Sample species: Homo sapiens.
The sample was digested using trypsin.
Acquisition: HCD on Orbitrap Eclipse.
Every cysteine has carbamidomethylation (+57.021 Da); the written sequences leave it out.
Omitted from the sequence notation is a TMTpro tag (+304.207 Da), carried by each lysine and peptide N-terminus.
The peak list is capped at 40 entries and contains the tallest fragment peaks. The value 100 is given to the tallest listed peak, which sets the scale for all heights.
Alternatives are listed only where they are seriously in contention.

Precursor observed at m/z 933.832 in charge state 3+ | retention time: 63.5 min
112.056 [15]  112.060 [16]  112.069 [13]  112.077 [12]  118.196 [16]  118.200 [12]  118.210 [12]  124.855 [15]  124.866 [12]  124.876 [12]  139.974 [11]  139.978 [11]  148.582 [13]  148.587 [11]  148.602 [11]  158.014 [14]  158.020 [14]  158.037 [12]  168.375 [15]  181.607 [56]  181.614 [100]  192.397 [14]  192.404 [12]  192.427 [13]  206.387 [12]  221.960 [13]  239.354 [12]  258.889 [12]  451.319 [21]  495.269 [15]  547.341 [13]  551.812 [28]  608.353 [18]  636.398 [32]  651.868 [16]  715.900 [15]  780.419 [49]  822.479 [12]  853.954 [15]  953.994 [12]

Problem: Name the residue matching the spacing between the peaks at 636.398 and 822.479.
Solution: They sit 186.081 apart, and that matches tryptophan (W) (residue mass 186.079).

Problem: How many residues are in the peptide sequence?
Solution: The peptide has 19 residues.

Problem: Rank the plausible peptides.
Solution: RQEEAALLSQEFAEAWGQK
Confidence: firm

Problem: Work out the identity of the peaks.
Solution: 451.319: y1, 495.269: b6^2, 551.812: b7^2, 608.353: b8^2, 636.398: y3, 651.868: b9^2, 715.900: b10^2, 780.419: b11^2, 822.479: y4, 853.954: b12^2, 953.994: b14^2

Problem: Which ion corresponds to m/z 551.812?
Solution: Peak m/z 551.812 -> b7^2: the first 7 residues (RQEEAAL), charge 2+.